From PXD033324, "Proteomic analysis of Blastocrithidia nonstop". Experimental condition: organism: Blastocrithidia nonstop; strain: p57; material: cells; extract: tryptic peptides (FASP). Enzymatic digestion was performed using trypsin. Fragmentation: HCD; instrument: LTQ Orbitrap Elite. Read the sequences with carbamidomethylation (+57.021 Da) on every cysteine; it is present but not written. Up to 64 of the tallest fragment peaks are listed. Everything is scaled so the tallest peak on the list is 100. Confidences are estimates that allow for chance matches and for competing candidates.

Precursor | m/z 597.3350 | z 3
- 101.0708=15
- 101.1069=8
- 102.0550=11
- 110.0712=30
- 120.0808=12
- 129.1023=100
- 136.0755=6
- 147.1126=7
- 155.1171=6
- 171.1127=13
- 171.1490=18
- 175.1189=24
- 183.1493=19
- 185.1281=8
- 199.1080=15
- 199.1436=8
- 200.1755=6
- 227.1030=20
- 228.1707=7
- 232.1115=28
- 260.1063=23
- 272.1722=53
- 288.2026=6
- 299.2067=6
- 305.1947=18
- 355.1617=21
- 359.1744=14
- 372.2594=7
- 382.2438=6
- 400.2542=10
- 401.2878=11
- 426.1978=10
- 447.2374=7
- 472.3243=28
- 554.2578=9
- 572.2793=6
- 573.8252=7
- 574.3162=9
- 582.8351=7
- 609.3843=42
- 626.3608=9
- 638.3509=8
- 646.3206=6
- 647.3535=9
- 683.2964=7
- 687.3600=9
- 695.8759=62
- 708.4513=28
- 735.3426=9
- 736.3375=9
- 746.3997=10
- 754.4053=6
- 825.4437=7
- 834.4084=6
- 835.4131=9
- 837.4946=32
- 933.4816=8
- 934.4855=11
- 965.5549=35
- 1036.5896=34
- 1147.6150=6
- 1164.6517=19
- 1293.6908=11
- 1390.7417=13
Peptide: KVATPEQAQEVHALIR
ID confidence: 50%
Other contenders: KVATPEQAQEVHALLR (prob. 50%)
Leucine and isoleucine cannot be told apart here.
Peak annotations, assuming the first: 101.0708 = Imm-Q, 101.1069 = a1, 102.0550 = Imm-E, 110.0712 = Imm-H, 171.1127 = int. VA, 175.1189 = y1, 185.1281 = int. AL, 199.1080 = int. TP, 200.1755 = a2, 227.1030 = int. PE, 228.1707 = b2, 288.2026 = y2, 299.2067 = b3, 305.1947 = y5++, 355.1617 = int. PEQ, 372.2594 = a4, 382.2438 = b4-H2O, 400.2542 = b4, 401.2878 = y3, 426.1978 = int. PEQA, 472.3243 = y4, 554.2578 = int. PEQAQ, 573.8252 = y10-H2O++, 574.3162 = y10-NH3++, 609.3843 = y5, 638.3509 = y11-H2O++, 647.3535 = y11++, 683.2964 = int. PEQAQE, 687.3600 = y12-NH3++, 695.8759 = y12++, 708.4513 = y6, 746.3997 = y13++, 754.4053 = b7, 825.4437 = b8, 837.4946 = y7, 965.5549 = y8, 1036.5896 = y9, 1147.6150 = y10-NH3, 1164.6517 = y10, 1293.6908 = y11, 1390.7417 = y12